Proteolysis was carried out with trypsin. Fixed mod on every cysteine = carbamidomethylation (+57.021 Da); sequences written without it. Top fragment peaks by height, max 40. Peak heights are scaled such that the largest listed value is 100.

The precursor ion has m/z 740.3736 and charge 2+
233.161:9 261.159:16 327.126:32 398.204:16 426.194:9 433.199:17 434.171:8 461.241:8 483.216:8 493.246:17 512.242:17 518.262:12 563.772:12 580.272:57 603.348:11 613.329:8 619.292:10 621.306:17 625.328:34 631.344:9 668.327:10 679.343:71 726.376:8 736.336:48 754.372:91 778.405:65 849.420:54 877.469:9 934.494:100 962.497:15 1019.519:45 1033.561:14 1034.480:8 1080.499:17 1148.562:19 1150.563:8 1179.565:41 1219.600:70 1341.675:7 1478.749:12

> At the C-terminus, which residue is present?
Residue: arginine (R).

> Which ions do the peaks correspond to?
493.246 -> y5+ | 621.306 -> y6+ | 736.336 -> y7+ | 849.420 -> y8+ | 962.497 -> y9+ | 1019.519 -> y10+ | 1148.562 -> y11+ | 1219.600 -> y12+ | 261.159 -> b2+ | 461.241 -> b4+ | 518.262 -> b5+ | 631.344 -> b6+ | 613.329 -> b6-H2O+ | 233.161 -> a2+ | 603.348 -> a6+

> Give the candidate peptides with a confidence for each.
  FIAEGIIDQGGGFR	firm, 99%

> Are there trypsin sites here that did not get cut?
Missed cleavages: none.

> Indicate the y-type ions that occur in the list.
y5, y6, y7, y8, y9, y10, y11 and y12.

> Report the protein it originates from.
E3 ubiquitin-protein ligase HECTD3 (HECTD3, Q5T447), residues 532 to 545.

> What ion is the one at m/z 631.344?
mz=631.344; ion=b6+; description=the first 6 residues (FIAEGI), charge 1+